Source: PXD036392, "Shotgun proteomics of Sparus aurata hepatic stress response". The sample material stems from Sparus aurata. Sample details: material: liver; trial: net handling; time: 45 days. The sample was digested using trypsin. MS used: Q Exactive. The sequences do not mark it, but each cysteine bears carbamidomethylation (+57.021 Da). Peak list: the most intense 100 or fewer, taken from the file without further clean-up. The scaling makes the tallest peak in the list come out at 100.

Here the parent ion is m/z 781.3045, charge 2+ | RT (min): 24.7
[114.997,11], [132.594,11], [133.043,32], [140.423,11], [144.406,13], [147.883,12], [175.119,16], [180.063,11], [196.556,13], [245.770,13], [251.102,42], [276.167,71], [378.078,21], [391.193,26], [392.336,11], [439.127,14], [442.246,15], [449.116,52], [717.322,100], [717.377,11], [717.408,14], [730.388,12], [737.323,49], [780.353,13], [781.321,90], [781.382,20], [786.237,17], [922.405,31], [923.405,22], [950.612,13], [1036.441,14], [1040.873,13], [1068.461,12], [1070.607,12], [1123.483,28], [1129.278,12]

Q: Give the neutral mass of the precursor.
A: A neutral mass of 1560.594 Da follows from (m/z − 1.00728) × 2.

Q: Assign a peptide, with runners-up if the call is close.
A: DYCSNGQCSVDTR, near certain, 99%

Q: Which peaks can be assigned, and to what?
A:
- 133.043: immonium C(cam)
- 175.119: y1
- 251.102: a2
- 276.167: y2
- 391.193: y3
- 439.127: b3
- 737.323: y6
- 922.405: y8
- 923.405: y8 13C
- 1036.441: y9
- 1123.483: y10

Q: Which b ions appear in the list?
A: b3.

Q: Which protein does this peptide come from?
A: LDL receptor related protein 1 (LRP1, A0A671UYE3), residues 4384 to 4396.